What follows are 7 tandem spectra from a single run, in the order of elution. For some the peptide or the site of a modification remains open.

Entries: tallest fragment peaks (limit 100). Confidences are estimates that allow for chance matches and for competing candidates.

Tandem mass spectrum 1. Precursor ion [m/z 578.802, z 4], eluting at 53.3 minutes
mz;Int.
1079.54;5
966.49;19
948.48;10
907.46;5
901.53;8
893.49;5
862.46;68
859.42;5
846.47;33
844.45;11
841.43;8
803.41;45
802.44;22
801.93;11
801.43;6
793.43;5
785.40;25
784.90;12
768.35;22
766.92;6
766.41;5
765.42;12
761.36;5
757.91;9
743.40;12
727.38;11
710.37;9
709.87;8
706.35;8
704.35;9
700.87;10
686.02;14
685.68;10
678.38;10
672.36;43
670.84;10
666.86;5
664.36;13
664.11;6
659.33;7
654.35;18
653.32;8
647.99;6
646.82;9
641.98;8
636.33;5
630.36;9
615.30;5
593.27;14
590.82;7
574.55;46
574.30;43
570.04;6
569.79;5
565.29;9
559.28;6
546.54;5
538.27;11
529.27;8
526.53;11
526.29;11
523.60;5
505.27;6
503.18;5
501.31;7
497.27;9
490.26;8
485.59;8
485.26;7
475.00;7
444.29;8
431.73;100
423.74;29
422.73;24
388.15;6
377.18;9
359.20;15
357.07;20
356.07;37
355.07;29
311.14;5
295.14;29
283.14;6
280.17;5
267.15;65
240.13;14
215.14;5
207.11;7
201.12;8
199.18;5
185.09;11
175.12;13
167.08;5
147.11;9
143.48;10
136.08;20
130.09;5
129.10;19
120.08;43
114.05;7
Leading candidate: EKIEMLDLC(cam)LKDH(cam)EVNIR
Chance of being right: 0.20
Close rivals: EKIEMLDLC(cam)LK(cam)DHEVNIR (prob. 0.10); EKIEMLDLC(cam)LKD(cam)HEVNIR (prob. 0.05)
Same sequence; the site is what is uncertain.
Measured neutral mass: 2311.179 Da
Peak labels under the best match: 175.12 y1, 240.13 b2-H2O, 485.26 y11^3+, 485.59 y11^3+ M+1, 501.31 y4, 523.60 y12^3+, 546.54 y17^4+, 574.30 parent-H2O^4+, 574.55 parent-NH3^4+, 590.82 y9^2+, 630.36 y5, 647.99 y15^3+, 670.84 y10^2+, 685.68 y16^3+, 686.02 y16^3+ M+1, 727.38 y11^2+, 784.90 y12^2+, 841.43 y13^2+, 859.42 b7

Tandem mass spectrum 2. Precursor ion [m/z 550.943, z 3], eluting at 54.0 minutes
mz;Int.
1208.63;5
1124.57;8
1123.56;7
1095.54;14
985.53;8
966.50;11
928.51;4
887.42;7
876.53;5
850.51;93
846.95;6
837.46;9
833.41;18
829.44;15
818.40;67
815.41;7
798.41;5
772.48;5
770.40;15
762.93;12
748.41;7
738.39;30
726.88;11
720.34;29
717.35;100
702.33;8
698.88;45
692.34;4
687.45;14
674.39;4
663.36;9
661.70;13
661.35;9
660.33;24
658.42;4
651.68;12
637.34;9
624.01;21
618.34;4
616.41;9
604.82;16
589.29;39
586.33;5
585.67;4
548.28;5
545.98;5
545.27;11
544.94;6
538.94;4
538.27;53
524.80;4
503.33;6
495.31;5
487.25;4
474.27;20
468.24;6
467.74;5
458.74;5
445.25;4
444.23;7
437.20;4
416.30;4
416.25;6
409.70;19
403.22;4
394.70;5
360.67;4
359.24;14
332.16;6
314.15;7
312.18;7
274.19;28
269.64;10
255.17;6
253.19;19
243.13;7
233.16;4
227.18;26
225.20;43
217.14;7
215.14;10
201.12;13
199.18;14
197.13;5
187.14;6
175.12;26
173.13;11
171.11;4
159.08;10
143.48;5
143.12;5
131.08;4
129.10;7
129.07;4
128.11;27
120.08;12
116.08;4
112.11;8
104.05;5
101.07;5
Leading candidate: (ac)-C(cam)KLFEITGADDAIR
Chance of being right: 0.65
Close rivals: C(cam)K(ac)LFEITGADDAIR (prob. 0.20)
Same sequence; the site is what is uncertain.
Taxon: Caenorhabditis elegans; Measured neutral mass: 1649.807 Da
Peak labels under the best match: 120.08 Imm-F, 175.12 y1, 359.24 y3, 360.67 b5^2+, 409.70 y8^2+, 444.23 b3, 458.74 b7-H2O^2+, 467.74 b7^2+, 468.24 b7^2+ M+1, 474.27 y4, 487.25 b8-H2O^2+, 544.94 parent-H2O^3+, 545.27 parent-NH3^3+, 589.29 y5, 660.33 y6, 692.34 a5, 702.33 b5-H2O, 717.35 y7, 720.34 b5, 815.41 b6-H2O, 818.40 y8, 833.41 b6

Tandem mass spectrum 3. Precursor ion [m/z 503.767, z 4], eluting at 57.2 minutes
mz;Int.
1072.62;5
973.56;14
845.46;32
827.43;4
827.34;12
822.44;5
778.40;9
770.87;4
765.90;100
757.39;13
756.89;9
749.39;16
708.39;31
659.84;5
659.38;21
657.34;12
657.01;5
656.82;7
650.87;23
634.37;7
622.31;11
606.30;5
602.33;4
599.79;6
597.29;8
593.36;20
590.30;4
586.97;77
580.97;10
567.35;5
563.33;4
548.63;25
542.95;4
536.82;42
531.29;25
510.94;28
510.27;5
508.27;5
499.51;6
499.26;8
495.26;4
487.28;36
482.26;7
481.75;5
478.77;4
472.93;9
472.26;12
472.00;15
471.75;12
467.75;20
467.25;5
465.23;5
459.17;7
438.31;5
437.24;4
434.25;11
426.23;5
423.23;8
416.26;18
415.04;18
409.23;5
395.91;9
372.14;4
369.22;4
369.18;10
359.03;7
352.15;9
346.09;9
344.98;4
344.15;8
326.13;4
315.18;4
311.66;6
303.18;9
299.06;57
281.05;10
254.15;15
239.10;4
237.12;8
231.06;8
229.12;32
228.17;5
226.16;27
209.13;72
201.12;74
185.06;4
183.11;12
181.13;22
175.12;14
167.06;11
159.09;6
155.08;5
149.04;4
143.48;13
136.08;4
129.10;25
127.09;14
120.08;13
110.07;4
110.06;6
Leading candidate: (+26)-QVDLDDDIVKWKDIQR
Chance of being right: 0.80
Close rivals: none close
Measured neutral mass: 2011.039 Da
Peak labels: 127.09 a1, 155.08 b1, 159.09 Imm-W, 175.12 y1, 201.12 int. DL-CO, 226.16 a2, 228.17 int. VK, 229.12 int. DL, 231.06 int. DD, 237.12 b2-NH3, 254.15 b2, 303.18 y2, 315.18 int. KW, 344.15 int. DLD, 346.09 int. DDD, 352.15 b3-NH3, 369.18 b3, 395.91 y9^3+, 416.26 y3, 423.23 y6^2+, 434.25 y10^3+, 459.17 int. DLDD, 465.23 b4-NH3, 478.77 y7-NH3^2+, 482.26 b4, 487.28 y7^2+, 499.26 parent-H2O^4+, 499.51 parent-NH3^4+, 510.94 y12^3+, 531.29 y4, 536.82 y8^2+, 548.63 y13^3+, 586.97 y14^3+, 593.36 y9^2+, 597.29 b5, 650.87 y10^2+, 659.38 y5, 708.39 y11^2+, 756.89 y12-H2O^2+, 757.39 y12-NH3^2+, 765.90 y12^2+, 822.44 y13^2+, 827.34 b7, 845.46 y6, 973.56 y7, 1072.62 y8

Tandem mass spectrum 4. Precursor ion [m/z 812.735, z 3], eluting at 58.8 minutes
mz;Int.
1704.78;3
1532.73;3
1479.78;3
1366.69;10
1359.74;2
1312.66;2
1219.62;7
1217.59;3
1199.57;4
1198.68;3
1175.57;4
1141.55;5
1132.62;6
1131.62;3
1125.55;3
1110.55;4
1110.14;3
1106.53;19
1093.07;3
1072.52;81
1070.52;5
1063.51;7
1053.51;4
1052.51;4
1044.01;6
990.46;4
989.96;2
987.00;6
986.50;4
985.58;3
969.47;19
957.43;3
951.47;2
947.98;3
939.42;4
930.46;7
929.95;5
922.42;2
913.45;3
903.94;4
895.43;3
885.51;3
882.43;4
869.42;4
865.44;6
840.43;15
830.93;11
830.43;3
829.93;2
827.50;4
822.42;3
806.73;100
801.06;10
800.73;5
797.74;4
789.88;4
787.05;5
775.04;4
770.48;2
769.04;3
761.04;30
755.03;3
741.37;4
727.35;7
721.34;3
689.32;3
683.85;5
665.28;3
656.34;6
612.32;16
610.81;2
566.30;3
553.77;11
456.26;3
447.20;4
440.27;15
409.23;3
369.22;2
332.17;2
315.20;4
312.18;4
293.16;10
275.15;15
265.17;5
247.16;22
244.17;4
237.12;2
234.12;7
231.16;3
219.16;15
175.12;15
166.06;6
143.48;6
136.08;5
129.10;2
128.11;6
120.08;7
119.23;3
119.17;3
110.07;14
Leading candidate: (ac)-IHGDLESYIFLHELDGDKHR
Chance of being right: 0.65
Close rivals: none close
Measured neutral mass: 2435.183 Da
Peak labels: 110.07 Imm-H, 120.08 Imm-F, 128.11 a1, 136.08 Imm-Y, 175.12 y1, 265.17 a2, 275.15 b2-H2O, 293.16 b2, 312.18 y2, 332.17 b3-H2O, 440.27 y3, 447.20 b4-H2O, 553.77 y9^2+, 612.32 y5, 683.85 y11^2+, 689.32 b6-H2O, 727.35 y6, 761.04 y19^3+, 789.88 b13-H2O^2+, 806.73 parent-H2O^3+, 822.42 y7-H2O, 840.43 y7, 865.44 y14^2+, 903.94 b15-H2O^2+, 929.95 y15^2+, 930.46 y15^2+ M+1, 939.42 b8-H2O, 957.43 b8, 969.47 y8, 986.50 y16^2+, 987.00 y16^2+ M+1, 989.96 b17-H2O^2+, 990.46 b17-H2O^2+ M+1, 1044.01 y17^2+, 1052.51 b9-H2O, 1053.51 b9-H2O M+1, 1063.51 y18-H2O^2+, 1070.52 b9, 1072.52 y18^2+, 1106.53 y9, 1199.57 b10-H2O, 1217.59 b10, 1219.62 y10, 1312.66 b11-H2O, 1366.69 y11, 1479.78 y12

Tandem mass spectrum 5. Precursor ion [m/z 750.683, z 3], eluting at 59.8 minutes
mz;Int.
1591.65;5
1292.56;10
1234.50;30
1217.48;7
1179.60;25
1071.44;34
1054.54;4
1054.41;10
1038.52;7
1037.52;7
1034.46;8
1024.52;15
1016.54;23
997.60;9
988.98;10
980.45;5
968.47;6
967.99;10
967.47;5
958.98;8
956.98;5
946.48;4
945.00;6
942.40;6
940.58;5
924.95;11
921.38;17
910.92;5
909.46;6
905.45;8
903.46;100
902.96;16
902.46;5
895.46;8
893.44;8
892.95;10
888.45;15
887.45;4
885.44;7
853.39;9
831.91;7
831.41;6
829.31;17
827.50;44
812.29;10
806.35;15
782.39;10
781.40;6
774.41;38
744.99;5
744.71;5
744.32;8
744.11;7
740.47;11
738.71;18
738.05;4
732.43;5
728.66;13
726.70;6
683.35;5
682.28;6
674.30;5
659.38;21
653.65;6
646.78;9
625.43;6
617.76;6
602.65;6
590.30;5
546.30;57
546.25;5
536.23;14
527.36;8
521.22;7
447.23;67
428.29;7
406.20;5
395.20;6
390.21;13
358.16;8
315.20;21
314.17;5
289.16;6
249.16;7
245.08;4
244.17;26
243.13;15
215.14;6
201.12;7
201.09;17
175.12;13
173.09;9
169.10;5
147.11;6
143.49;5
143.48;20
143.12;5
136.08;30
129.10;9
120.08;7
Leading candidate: NPNE(cam)EGMLEYIEDIVGTNR
Chance of being right: 0.30
Close rivals: NPNEE(cam)GMLEYIEDIVGTNR (prob. 0.30); NPNEEGM(cam)LEYIEDIVGTNR (prob. 0.15)
Same sequence; the site is what is uncertain.
Measured neutral mass: 2249.027 Da
Peak labels under the best match: 136.08 Imm-Y, 175.12 y1, 215.14 int. LE-CO, 243.13 int. LE, 245.08 int. ED, 289.16 y2, 358.16 int. IED, 390.21 y3, 406.20 int. LEY, 447.23 y4, 521.22 int. YIED, 546.30 y5, 590.30 y10^2+, 659.38 y6, 774.41 y7, 812.29 b7-NH3, 829.31 b7, 885.44 y8-H2O, 903.46 y8, 942.40 b8, 1016.54 y9, 1054.41 b9-NH3, 1071.44 b9, 1179.60 y10, 1217.48 b10-NH3, 1234.50 b10, 1591.65 b13

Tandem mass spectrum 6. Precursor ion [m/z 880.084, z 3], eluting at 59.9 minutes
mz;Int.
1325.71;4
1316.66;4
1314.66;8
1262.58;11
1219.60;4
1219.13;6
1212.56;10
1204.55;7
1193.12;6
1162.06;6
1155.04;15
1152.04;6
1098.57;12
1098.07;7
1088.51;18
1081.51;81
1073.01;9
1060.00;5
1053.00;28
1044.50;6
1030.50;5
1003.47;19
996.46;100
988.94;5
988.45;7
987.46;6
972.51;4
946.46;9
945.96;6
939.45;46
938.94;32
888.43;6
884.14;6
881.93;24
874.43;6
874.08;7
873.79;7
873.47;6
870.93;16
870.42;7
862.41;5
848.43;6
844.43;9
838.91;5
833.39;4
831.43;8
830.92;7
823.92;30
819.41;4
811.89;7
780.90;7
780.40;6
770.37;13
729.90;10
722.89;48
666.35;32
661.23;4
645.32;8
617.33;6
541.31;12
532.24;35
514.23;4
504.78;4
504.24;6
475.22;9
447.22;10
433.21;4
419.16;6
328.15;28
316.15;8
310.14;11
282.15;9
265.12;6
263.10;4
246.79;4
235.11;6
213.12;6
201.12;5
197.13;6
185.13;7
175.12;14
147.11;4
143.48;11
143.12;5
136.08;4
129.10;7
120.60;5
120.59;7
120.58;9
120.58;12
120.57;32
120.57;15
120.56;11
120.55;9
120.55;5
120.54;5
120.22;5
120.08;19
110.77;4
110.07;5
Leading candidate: unassigned
Measured neutral mass: 2637.230 Da

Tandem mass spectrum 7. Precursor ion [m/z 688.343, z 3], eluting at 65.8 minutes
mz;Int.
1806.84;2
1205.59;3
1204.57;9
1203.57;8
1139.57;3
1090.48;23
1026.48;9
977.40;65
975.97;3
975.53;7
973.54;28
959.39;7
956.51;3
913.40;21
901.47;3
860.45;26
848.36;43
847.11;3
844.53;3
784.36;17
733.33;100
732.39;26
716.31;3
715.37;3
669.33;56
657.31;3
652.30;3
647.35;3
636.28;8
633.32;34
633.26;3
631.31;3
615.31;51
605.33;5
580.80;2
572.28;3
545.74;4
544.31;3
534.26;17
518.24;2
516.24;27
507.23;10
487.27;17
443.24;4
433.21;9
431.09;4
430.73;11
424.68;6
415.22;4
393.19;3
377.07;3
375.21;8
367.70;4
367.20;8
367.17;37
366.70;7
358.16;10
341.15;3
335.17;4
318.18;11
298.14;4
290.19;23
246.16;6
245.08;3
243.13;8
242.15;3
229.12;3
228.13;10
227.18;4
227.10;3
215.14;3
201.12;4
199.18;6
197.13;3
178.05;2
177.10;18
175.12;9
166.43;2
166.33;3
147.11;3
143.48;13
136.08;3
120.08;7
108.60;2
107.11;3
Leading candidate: (cam)-FLDTVVQLLEDPENM(ox)AR
Chance of being right: 0.65
Close rivals: none close
Measured neutral mass: 2062.007 Da
Peak labels: 120.08 Imm-F, 175.12 y1, 177.10 a1, 199.18 int. LL-CO, 201.12 int. TV, 215.14 int. LE-CO, 227.10 int. PE, 227.18 int. LL, 228.13 int. VQ, 229.12 int. LD, 242.15 int. QL, 243.13 int. LE, 245.08 int. ED, 246.16 y2, 290.19 a2, 318.18 b2, 335.17 y6-CH4SO^2+, 341.15 int. PEN, 358.16 y6-H2O^2+, 367.17 y6^2+, 393.19 y3, 415.22 int. DTVV, 424.68 y7^2+, 433.21 b3, 443.24 y4-CH4SO, 507.23 y4, 516.24 b4-H2O, 534.26 b4, 545.74 y9^2+, 572.28 y5-CH4SO, 605.33 a5, 615.31 b5-H2O, 633.32 b5, 636.28 y5, 657.31 y11-H2O^2+, 669.33 y6-CH4SO, 732.39 b6, 733.33 y6, 784.36 y7-CH4SO, 848.36 y7, 860.45 b7, 913.40 y8-CH4SO, 956.51 b8-NH3, 959.39 y8-H2O, 973.54 b8, 977.40 y8, 1026.48 y9-CH4SO, 1090.48 y9, 1139.57 y10-CH4SO, 1203.57 y10, 1204.57 y10 M+1

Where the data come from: The sample under study is from Caenorhabditis elegans. Sample details: treatment: BS3 cross-linking; dose: 0.5 mM BS3; extract: in-gel trypsin digest of cross-linked bands. Enzyme used for proteolysis: trypsin. The instrument was Orbitrap Ascend.